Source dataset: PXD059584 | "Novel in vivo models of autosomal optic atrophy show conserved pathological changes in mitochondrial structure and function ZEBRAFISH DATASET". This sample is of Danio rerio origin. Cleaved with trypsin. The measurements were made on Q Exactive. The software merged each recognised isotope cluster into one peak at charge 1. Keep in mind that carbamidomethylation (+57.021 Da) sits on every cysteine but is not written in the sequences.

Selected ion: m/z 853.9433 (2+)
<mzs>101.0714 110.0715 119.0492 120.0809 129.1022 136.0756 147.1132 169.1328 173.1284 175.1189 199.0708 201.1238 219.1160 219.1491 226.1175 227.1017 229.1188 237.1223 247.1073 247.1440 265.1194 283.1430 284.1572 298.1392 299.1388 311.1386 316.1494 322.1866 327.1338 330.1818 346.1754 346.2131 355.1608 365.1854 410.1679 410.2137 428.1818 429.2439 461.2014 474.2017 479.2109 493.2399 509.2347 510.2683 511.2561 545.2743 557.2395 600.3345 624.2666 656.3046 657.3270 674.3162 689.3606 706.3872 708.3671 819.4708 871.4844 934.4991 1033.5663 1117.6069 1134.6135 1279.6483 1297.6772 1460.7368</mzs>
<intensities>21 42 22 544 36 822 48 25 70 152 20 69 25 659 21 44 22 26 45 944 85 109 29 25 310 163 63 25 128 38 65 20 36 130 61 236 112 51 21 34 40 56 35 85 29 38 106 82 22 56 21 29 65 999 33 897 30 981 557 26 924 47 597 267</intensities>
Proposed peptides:
* VFYYTVDLPVSTFR: 0.99
Modifications: none; Calculated mass: 1705.8716 Da; Matched intensity: 88%; Neutral mass: 1705.872 Da; Residues whose order the peaks leave open: V1-F2, P9-V10, S11-T12
Ions assigned: 120.0809 -> imm. F; 136.0756 -> imm. Y; 173.1284 -> int. TV-CO; 175.1189 -> y1; 201.1238 -> int. TV; 219.1491 -> a2; 229.1188 -> int. DL; 237.1223 -> int. YT-CO; 247.1073 -> int. YT-H2O; 247.1440 -> b2; 265.1194 -> int. YT; 283.1430 -> int. FY-CO; 298.1392 -> int. TVD-H2O; 299.1388 -> int. YY-CO; 311.1386 -> int. FY; 316.1494 -> int. TVD; 322.1866 -> y2; 327.1338 -> int. YY; 410.1679 -> int. YYT-H2O; 428.1818 -> int. YYT; 474.2017 -> int. FYY; 479.2109 -> int. YTVD; 493.2399 -> y4-NH3; 510.2683 -> y4; 656.3046 -> b5-H2O; 674.3162 -> b5; 689.3606 -> y6-NH3; 706.3872 -> y6; 819.4708 -> y7; 934.4991 -> y8; 1033.5663 -> y9; 1134.6135 -> y10; 1297.6772 -> y11; 1460.7368 -> y12